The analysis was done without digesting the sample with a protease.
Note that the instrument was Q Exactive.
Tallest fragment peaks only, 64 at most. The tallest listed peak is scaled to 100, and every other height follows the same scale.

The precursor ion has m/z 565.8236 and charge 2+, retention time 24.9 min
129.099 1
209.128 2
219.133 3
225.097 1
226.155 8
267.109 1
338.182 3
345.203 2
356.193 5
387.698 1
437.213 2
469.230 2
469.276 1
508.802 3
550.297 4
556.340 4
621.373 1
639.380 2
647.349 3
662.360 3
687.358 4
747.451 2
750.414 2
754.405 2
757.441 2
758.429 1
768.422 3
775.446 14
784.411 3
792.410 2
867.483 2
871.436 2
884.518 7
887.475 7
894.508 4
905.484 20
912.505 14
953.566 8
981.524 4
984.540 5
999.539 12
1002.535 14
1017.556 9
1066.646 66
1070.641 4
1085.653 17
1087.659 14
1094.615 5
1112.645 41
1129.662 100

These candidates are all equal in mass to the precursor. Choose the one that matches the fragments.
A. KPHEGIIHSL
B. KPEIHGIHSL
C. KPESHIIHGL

A = KPHEGIIHSL.

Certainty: highly likely, 90%
Peak identities: y2 219.13, y3 356.19, y4 469.28, y6 639.38, y7 768.42, y8 905.48, y9 1002.54, b2 226.16, b6 662.36, b7 775.45, b8 912.51, b9 999.54, y3-H2O 338.18, y6-H2O 621.37, y7-H2O 750.41, y8-H2O 887.48, b2-NH3 209.13, b3-H2O 345.20, b7-H2O 757.44, b9-H2O 981.52, a7 747.45, internal HEGI 437.21, internal PHEGII 647.35